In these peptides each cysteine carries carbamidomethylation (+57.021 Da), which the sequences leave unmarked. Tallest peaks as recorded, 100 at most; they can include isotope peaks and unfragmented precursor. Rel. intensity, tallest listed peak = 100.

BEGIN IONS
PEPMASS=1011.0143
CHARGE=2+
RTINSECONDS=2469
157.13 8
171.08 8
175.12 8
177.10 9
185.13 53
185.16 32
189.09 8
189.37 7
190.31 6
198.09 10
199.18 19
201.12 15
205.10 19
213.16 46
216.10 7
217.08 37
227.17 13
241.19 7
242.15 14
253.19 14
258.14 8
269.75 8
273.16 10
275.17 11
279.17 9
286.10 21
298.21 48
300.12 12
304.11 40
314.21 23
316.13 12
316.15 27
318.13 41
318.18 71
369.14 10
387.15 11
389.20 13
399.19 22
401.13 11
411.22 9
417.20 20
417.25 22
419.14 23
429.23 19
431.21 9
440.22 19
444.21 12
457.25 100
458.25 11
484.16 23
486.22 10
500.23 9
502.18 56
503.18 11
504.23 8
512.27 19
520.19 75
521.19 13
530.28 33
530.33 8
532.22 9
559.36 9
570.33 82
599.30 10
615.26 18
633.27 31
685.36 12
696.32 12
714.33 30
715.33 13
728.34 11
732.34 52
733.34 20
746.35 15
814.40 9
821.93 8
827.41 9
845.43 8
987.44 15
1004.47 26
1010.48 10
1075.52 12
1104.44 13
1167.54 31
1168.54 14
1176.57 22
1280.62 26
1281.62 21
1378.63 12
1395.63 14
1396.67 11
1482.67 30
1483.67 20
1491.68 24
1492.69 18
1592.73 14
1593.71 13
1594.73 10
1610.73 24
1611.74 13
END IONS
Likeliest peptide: IALIQSDLYW[+3.9949]EDIPANR
How sure: 90%
Mods: oxidation to kynurenine on W10
Elemental formula: C91H141N23O29
Monoisotopic mass: 2020.0266 Da
Bonds covered: 12 of 16
Organism: Flavobacterium johnsoniae
Precursor neutral mass: 2020.014 Da
What each peak is:
457.25 y4
570.33 y5
185.13 b2
298.21 b3
1167.54 y9
1482.67 y12
316.15 internal SDL
1004.47 y8
1280.62 y10
1610.73 y13
1281.62 y10 iso1
1483.67 y12 iso1
440.22 y4-NH3
987.44 y8-NH3
1168.54 y9 iso1
1592.73 y13-H2O
1611.74 y13 iso1
685.36 y6
444.21 internal IQSD
1378.63 y11-NH3
458.25 y4 iso1
814.40 y7
157.13 a2
175.12 y1

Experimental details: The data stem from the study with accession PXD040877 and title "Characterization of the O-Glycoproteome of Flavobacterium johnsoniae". Derived from Flavobacterium johnsoniae UW101. Sample details: strain: UW101; material: soluble fraction; extract: SDS-PAGE gel bands, trypsin digest. Protein digestion was performed with trypsin. Note that the instrument was Orbitrap Fusion Lumos.